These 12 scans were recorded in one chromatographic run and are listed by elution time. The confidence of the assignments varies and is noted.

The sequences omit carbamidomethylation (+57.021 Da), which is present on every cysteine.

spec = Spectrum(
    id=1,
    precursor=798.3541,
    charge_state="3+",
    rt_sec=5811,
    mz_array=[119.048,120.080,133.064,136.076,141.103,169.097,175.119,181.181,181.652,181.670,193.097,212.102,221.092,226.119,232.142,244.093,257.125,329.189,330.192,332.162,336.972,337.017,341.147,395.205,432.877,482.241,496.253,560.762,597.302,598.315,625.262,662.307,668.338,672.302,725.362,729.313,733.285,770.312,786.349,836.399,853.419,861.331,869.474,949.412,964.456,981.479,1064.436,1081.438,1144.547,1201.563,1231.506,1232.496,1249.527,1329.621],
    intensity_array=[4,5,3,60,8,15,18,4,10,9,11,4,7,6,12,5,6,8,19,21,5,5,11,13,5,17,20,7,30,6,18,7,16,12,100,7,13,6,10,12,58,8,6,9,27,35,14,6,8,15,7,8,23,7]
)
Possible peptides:
1. PAYPDQGGYDQGYQQGATTYGR	almost certain, 99%
Intensity explained: 78%
From protein: FHA domain-containing protein FhaA (fhaA, P71590)
Organism: Mycobacterium tuberculosis
Neutral mass: 2392.040 Da
Peak identities: 136.076 (immonium Y), 141.103 (a(2)), 169.097 (b(2)), 175.119 (y(1)), 193.097 (internal GY-CO), 221.092 (internal GY), 232.142 (y(2)), 244.093 (internal DQ), 257.125 (internal QQ), 332.162 (b(3)), 341.147 (internal PDQ), 395.205 (y(3)), 482.241 (y(9)-H2O^2), 496.253 (y(4)), 597.302 (y(5)), 668.338 (y(6)), 672.302 (b(6)), 725.362 (y(7)), 786.349 (b(8)), 836.399 (y(8)-NH3), 853.419 (y(8)), 949.412 (b(9)), 964.456 (y(9)-NH3), 981.479 (y(9)), 1064.436 (b(10)), 1144.547 (y(10)), 1201.563 (y(11)), 1231.506 (b(12)-H2O), 1232.496 (b(12)-NH3), 1249.527 (b(12)), 1329.621 (y(12))

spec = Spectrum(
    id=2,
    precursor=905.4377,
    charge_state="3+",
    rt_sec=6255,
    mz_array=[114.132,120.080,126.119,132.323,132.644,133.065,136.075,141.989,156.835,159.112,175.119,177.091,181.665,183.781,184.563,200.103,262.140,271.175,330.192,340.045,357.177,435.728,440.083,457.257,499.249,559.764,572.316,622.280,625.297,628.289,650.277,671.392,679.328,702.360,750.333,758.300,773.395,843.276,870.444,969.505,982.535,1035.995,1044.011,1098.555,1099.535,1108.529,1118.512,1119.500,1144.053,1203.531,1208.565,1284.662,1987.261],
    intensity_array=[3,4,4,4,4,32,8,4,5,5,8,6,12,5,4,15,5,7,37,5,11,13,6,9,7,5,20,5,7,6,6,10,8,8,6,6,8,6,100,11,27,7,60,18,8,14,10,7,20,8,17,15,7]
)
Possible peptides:
1. AGAVEAEPAAGAGEQVSVEVPAAAENAAR with a sodium ion in place of a proton (+21.982 Da); the site is not settled	about even, 40%
Neutral mass: 2713.291 Da
Peak identities: 175.119 (y(1)), 200.103 (b(3)), 357.177 (internal GAVE), 435.728 (y(9)^2), 499.249 (b(6)), 628.289 (b(7)), 702.360 (y(7)), 773.395 (y(8)), 870.444 (y(9)), 969.505 (y(10)), 1044.011 (y(22)^2), 1098.555 (y(11)), 1099.535 (y(23)-H2O^2), 1108.529 (y(23)^2), 1144.053 (y(24)^2), 1203.531 (b(14)), 1208.565 (y(25)^2), 1284.662 (y(13))

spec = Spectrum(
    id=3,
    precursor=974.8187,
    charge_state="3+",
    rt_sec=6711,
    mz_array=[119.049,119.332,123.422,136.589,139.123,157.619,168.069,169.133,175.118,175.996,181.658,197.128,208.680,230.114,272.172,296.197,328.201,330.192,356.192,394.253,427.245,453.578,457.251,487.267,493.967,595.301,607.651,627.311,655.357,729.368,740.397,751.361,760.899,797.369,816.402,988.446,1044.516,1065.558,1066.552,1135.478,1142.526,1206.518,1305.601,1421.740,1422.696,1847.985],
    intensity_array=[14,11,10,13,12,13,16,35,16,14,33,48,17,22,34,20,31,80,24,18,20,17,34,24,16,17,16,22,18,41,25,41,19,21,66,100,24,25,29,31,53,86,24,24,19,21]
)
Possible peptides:
1. GAGGLPSAAIGGGVAVGEPVVAM(ox)GN(deam)SGGQGGTPR	highly likely, 90%
Intensity explained: 58%
From protein: Serine protease, putative (MT0133, L7N4F0)
Organism: Mycobacterium tuberculosis
Neutral mass: 2921.434 Da
Peak identities: 136.589 (y(2)^2), 169.133 (internal PV-CO), 175.118 (y(1)), 197.128 (internal PV), 230.114 (internal SAA), 272.172 (y(2)), 296.197 (internal PVV), 328.201 (a(5)), 356.192 (b(5)), 487.267 (y(5)), 729.368 (y(8)), 751.361 (y(16)^2), 816.402 (y(9)), 988.446 (y(11)), 1065.558 (b(14)), 1135.478 (y(12)), 1142.526 (y(13)-CH4SO), 1206.518 (y(13)), 1305.601 (y(14)), 1421.740 (b(18))

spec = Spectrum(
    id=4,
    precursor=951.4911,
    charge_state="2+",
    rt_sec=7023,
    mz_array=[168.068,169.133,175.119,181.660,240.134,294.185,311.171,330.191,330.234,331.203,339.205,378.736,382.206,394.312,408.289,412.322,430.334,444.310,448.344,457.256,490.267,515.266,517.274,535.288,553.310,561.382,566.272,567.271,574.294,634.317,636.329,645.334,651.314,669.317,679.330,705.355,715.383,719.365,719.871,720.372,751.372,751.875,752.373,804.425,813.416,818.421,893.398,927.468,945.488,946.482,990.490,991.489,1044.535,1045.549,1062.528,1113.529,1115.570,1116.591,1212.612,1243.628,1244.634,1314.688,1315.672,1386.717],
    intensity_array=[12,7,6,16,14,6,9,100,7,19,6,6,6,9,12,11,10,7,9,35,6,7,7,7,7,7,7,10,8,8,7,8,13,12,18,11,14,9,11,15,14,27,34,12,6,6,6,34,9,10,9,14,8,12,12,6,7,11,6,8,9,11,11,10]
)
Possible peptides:
1. VGTVVYAVADPN(deam)GIAGGGAGR	highly likely, 85%
Intensity explained: 12%
From protein: Riboflavin biosynthesis protein RibD (ribD, P9WPH1)
Organism: Mycobacterium tuberculosis
Neutral mass: 1900.968 Da
Peak identities: 175.119 (y(1)), 240.134 (b(3)-H2O), 339.205 (b(4)-H2O), 715.383 (y(9)), 927.468 (y(11)), 1113.529 (y(13)), 1212.612 (y(14)), 1244.634 (b(13))

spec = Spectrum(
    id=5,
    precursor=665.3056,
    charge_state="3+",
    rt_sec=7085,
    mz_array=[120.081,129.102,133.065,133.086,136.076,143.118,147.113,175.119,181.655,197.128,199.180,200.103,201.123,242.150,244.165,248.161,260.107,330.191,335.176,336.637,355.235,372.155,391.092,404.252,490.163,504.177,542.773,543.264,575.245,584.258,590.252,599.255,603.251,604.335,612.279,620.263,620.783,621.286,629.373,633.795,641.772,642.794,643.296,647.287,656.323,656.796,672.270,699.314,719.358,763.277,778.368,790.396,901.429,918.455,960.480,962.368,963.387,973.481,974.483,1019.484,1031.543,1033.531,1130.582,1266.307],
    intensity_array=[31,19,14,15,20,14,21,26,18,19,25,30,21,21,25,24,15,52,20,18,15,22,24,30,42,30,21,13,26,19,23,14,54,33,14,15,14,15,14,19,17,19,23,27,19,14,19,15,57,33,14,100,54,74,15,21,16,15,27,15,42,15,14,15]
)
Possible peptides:
1. VCDDLCAQLQADAEGVTK at M+1	almost certain, 99%
Intensity explained: 42%
From protein: Arginine biosynthesis bifunctional protein ArgJ (argJ, P9WPZ3)
Organism: Mycobacterium tuberculosis
Neutral mass: 1992.895 Da (M+1 peak)
Peak identities: 129.102 (y(1)-H2O), 147.113 (y(1)), 248.161 (y(2)), 260.107 (b(2)), 391.092 (internal CDD), 404.252 (y(4)), 490.163 (b(4)), 504.177 (internal CDDL), 603.251 (b(5)), 604.335 (y(6)), 719.358 (y(7)), 763.277 (b(6)), 790.396 (y(8)), 901.429 (y(9)-NH3), 918.455 (y(9)), 962.368 (b(8)), 1031.543 (y(10))

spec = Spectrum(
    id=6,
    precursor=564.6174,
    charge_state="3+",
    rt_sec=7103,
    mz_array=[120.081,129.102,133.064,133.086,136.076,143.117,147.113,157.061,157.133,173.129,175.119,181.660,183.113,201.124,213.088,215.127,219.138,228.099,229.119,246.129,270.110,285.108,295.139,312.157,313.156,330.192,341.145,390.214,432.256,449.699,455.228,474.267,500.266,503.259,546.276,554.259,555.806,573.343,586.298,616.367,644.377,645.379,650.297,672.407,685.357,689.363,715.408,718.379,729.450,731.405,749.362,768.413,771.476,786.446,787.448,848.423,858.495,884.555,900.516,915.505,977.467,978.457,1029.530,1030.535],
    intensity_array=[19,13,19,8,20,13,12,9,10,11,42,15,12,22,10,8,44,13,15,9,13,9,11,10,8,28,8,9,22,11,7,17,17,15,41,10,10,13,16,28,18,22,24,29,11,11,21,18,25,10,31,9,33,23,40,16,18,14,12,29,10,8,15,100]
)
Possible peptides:
1. EVIADSVEVVM(ox)QAER at M+1	highly likely, 90%
Intensity explained: 16%
From protein: Dihydroxy-acid dehydratase (ilvD, P9WKJ5)
Organism: Mycobacterium tuberculosis
Neutral mass: 1690.830 Da (M+1 peak)
Peak identities: 175.119 (y(1)), 201.124 (a(2)), 229.119 (b(2)), 503.259 (y(4)), 586.298 (y(5)-CH4SO), 650.297 (y(5)), 749.362 (y(6)), 848.423 (y(7)), 977.467 (y(8))

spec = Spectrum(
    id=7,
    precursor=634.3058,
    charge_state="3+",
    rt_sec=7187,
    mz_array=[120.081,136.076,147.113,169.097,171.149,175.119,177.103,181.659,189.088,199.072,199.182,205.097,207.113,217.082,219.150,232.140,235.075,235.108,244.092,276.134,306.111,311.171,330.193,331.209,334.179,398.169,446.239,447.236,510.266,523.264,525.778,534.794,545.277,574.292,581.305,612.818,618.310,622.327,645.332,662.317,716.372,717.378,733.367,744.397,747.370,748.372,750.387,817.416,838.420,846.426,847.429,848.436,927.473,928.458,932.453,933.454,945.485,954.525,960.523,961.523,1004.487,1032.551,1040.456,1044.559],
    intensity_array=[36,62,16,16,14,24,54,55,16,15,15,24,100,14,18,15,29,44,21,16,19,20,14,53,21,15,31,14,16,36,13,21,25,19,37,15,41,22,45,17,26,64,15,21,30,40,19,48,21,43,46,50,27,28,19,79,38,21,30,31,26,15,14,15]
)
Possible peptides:
1. AYVFADASAASEVDQVEK at M+1	highly likely, 90%
Intensity explained: 34%
From protein: HTH-type transcriptional repressor KstR (kstR, P96856)
Organism: Mycobacterium tuberculosis
Neutral mass: 1899.896 Da (M+1 peak)
Peak identities: 120.081 (immonium F), 136.076 (immonium Y), 147.113 (y(1)), 207.113 (a(2)), 235.108 (b(2)), 334.179 (b(3)), 618.310 (y(5)), 717.378 (y(6)), 846.426 (y(7)), 847.429 (y(7) iso1), 848.436 (y(7) iso2), 933.454 (y(8)), 1004.487 (y(9))

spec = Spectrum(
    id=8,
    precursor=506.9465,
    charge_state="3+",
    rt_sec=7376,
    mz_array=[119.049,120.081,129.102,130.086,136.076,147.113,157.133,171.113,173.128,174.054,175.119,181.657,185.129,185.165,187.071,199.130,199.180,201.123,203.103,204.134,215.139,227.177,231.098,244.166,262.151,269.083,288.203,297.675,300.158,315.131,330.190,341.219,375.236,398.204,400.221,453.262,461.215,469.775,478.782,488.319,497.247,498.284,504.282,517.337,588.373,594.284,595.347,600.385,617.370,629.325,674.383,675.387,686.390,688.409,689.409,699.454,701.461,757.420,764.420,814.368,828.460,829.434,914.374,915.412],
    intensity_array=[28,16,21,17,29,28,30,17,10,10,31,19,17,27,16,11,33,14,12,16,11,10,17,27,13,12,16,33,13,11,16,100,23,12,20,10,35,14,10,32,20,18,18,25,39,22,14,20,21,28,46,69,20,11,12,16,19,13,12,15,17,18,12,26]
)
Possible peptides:
1. ILSGGVDSTALYPPK at M+1	almost certain, 99%
Intensity explained: 25%
From protein: Transcription termination factor Rho (rho, P9WHF3)
Organism: Mycobacterium tuberculosis
Neutral mass: 1517.818 Da (M+1 peak)
Peak identities: 129.102 (y(1)-H2O), 130.086 (y(1)-NH3), 136.076 (immonium Y), 147.113 (y(1)), 171.113 (y(3)^2), 199.180 (a(2)), 227.177 (b(2)), 244.166 (y(2)), 341.219 (y(3)), 504.282 (y(4)), 617.370 (y(5)), 688.409 (y(6)), 689.409 (y(6) iso1)

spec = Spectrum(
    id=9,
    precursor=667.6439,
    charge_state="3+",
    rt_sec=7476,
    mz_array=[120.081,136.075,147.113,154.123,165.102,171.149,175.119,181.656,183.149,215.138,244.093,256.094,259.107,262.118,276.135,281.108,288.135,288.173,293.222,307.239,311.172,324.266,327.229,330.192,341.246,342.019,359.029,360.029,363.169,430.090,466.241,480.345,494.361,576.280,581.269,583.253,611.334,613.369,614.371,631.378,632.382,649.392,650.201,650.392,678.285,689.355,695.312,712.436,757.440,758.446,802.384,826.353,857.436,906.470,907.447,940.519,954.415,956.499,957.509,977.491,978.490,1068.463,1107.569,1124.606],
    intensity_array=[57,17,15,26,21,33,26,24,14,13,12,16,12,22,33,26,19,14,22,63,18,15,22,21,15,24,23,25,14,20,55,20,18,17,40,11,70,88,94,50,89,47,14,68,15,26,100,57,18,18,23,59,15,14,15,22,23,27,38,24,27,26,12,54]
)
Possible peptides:
1. FQSALDGTLNQMNN(deam)GSFR	almost certain, 99%
Intensity explained: 23%
From protein: ESX-1 secretion-associated protein EspL (espL, P9WJB9)
Organism: Mycobacterium tuberculosis
Neutral mass: 1999.910 Da
Peak identities: 120.081 (immonium F), 175.119 (y(1)), 259.107 (b(2)-NH3), 276.135 (b(2)), 363.169 (b(3)), 466.241 (y(4)), 581.269 (y(5)), 678.285 (y(6)-NH3), 695.312 (y(6)), 826.353 (y(7)), 954.415 (y(8)), 1068.463 (y(9))

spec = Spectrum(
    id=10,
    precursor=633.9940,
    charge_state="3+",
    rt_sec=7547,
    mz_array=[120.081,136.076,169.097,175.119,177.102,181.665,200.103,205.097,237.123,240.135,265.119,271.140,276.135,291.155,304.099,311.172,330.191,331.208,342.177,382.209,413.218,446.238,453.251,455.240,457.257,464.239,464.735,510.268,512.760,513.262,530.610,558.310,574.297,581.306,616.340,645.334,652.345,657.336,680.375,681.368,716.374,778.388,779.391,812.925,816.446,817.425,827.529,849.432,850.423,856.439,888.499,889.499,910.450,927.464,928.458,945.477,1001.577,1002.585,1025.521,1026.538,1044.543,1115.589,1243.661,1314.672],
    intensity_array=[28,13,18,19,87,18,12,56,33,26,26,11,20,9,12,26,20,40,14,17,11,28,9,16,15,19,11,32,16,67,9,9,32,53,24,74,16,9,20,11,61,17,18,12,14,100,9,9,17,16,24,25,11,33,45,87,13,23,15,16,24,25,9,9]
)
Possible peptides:
1. GFAPAAAAQAVQTAAQN(deam)GVR	almost certain, 99%
Intensity explained: 63%
From protein: PPE family protein PPE18 (PPE18, L7N675)
Organism: Mycobacterium tuberculosis
Neutral mass: 1898.960 Da
Peak identities: 120.081 (immonium F), 169.097 (internal AP), 175.119 (y(1)), 177.102 (a(2)), 200.103 (internal AQ), 205.097 (b(2)), 240.135 (internal APA), 271.140 (internal AAQ), 276.135 (b(3)), 311.172 (internal APAA), 331.208 (y(3)), 342.177 (internal AAAQ), 382.209 (internal PAAAA), 446.238 (y(4)), 464.239 (y(9)-H2O^2), 464.735 (y(9)-NH3^2), 510.268 (internal PAAAAQ), 574.297 (y(5)), 645.334 (y(6)), 657.336 (b(8)), 716.374 (y(7)), 812.925 (y(17)^2), 817.425 (y(8)), 856.439 (b(10)), 927.464 (y(9)-H2O), 928.458 (y(9)-NH3), 945.477 (y(9)), 1026.538 (y(10)-H2O), 1044.543 (y(10)), 1115.589 (y(11)), 1243.661 (y(12)), 1314.672 (y(13))

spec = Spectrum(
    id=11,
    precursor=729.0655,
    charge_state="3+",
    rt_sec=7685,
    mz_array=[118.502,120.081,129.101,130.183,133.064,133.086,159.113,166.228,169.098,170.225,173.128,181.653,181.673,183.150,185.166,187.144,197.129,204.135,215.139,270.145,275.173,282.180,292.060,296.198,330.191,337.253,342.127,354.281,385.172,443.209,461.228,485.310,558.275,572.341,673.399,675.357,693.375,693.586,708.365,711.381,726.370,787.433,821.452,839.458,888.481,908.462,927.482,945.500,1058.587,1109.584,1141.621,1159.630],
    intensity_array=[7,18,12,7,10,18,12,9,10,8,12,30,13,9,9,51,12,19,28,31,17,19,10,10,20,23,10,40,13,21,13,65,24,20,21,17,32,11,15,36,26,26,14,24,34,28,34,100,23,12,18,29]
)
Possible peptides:
1. ITVDEPAISVTIGTNTSPLAGK at M+1	almost certain, 99%
Intensity explained: 60%
From protein: Large ribosomal subunit assembly factor BipA (typA, O06563)
Organism: Mycobacterium tuberculosis
Neutral mass: 2184.175 Da (M+1 peak)
Peak identities: 129.101 (y(1)-H2O), 169.098 (internal PA), 187.144 (a(2)), 197.129 (b(2)-H2O), 204.135 (y(2)), 215.139 (b(2)), 275.173 (y(3)), 282.180 (internal PAI), 296.198 (b(3)-H2O), 485.310 (y(5)), 558.275 (b(5)), 572.341 (y(6)), 673.399 (y(7)), 708.365 (b(7)-H2O), 726.370 (b(7)), 787.433 (y(8)), 821.452 (b(8)-H2O), 839.458 (b(8)), 888.481 (y(9)), 908.462 (b(9)-H2O), 927.482 (y(10)-H2O), 945.500 (y(10)), 1058.587 (y(11)), 1141.621 (y(12)-H2O), 1159.630 (y(12))

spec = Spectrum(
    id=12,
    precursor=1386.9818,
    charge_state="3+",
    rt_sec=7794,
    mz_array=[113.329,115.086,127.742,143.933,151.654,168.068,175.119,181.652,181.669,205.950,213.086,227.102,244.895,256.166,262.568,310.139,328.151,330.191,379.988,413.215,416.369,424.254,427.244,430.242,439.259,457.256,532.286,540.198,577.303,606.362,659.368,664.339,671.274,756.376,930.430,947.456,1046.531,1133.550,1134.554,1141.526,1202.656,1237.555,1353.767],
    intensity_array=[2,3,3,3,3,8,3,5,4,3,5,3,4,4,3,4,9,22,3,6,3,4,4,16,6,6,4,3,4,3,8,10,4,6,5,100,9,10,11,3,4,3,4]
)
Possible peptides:
1. GVVINPVLETSEIPETMPDPDTDDEGCLSVPGESFPTGR at M+2	about even, 60%
Neutral mass: 4157.924 Da (M+2 peak)
Peak identities: 175.119 (y(1)), 213.086 (internal PD), 227.102 (internal PE), 256.166 (b(3)), 310.139 (internal PDP), 328.151 (internal PET), 413.215 (y(4)-NH3), 424.254 (internal VINP), 430.242 (y(4)), 577.303 (y(5)), 664.339 (y(6)), 671.274 (internal PETMPD), 930.430 (y(9)-NH3), 947.456 (y(9)), 1046.531 (y(10)), 1133.550 (y(11)), 1134.554 (y(11) iso1)

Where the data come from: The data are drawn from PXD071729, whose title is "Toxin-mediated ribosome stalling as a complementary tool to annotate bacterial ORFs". Organism(s): Mycobacterium tuberculosis H37Rv. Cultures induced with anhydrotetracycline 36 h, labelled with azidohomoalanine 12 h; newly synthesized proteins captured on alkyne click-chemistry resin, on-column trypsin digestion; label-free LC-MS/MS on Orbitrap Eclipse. Proteins were proteolysed with trypsin. What were the spectra measured on? Orbitrap Eclipse.